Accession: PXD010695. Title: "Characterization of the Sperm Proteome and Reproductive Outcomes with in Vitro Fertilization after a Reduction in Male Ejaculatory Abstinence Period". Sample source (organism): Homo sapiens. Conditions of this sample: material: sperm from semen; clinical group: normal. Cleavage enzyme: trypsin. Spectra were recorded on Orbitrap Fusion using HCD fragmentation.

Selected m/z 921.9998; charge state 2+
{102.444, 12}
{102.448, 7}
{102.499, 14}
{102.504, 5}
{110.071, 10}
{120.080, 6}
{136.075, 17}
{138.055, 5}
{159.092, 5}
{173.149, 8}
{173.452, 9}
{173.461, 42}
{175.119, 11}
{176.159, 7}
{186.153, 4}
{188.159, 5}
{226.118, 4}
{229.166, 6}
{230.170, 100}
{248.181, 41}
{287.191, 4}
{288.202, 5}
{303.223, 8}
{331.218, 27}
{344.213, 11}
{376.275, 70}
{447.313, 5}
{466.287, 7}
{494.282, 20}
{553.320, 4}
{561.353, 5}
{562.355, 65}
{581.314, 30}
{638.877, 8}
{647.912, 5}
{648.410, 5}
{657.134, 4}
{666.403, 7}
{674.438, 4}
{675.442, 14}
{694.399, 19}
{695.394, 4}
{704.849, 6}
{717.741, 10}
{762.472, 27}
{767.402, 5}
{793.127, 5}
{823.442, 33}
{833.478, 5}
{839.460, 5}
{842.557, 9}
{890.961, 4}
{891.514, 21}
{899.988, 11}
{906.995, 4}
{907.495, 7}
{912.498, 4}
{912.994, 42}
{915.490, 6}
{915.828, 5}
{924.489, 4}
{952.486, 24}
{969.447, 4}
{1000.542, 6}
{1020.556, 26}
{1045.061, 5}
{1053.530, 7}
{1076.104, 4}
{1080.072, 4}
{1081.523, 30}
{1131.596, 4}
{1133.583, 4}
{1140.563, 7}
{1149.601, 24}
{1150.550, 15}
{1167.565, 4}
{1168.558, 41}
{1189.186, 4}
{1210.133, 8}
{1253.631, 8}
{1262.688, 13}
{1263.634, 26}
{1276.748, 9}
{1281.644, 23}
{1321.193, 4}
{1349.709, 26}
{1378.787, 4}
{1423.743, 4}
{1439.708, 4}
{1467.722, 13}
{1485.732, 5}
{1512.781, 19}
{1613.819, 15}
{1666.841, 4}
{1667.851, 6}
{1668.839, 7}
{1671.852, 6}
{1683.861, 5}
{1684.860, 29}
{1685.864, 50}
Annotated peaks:
  376.28 y1
  562.36 y2
  675.44 y3
  762.47 y4
  891.51 y5
  1020.56 y6
  1149.60 y7
  1262.69 y8
  1349.71 y9
  1512.78 y10
  331.22 b1
  494.28 b2
  581.31 b3
  694.40 b4
  823.44 b5
  952.49 b6
  1081.52 b7
  1168.56 b8
  1281.64 b9
  1467.72 b10
  1131.60 y7-H2O
  1150.55 b8-H2O
  1263.63 b9-H2O
  303.22 a1
  466.29 a2
  553.32 a3
  666.40 a4
  924.49 a6
  1053.53 a7
  1140.56 a8
  912.99 parent-H2O++
  136.08 immonium Y
  159.09 immonium W
  230.17 tag ion
Putative peptide: [TMT6plex]-TYSLEEESIWK[TMT6plex]
Conf.: 0.99
PTMs: a TMT 6/10/11-plex tag on the N-terminus and a TMT 6/10/11-plex tag on K11
Monoisotopic mass: 1841.9817 Da
Mass error: +1.8 ppm
Bond coverage: 10 of 10
Protein match: Uncharacterized protein C10orf120 (C10orf120, Q5SQS8)
Position in protein: 314-324
Species: Homo sapiens
Residues whose order the peaks leave open: none